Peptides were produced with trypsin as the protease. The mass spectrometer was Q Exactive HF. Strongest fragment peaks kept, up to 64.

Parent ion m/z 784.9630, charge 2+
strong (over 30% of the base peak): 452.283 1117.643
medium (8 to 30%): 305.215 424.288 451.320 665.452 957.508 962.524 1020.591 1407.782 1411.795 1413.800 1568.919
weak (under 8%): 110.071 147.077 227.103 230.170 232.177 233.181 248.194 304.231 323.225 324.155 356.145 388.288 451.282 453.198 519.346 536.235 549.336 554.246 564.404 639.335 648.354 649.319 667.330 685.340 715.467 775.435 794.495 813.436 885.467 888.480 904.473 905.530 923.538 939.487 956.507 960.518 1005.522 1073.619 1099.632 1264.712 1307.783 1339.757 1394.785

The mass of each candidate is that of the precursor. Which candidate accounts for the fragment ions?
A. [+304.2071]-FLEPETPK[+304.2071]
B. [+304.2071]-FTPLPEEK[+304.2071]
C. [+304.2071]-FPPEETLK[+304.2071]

Candidate C: [+304.2071]-FPPEETLK[+304.2071]. b and y ions matched to peaks: 3 for A, 3 for B and 12 for C.

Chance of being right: 99%
Peak assignments: y7 at 1117.643, b1 at 452.283, parent at 1568.919, a1 at 424.288, y6 at 1020.591, y1 at 451.320, cleaved tag at 305.215, y3 at 665.452, y2 at 564.404, y4 at 794.495, internal PPEETL at 667.330, y7-H2O at 1099.632, y5 at 923.538, internal PPEE at 453.198, internal PPEET at 554.246, b2 at 549.336, b6 at 1005.522, b5 at 904.473, internal PPE at 324.155, b4 at 775.435, y5-H2O at 905.530, internal PE at 227.103, internal PEE at 356.145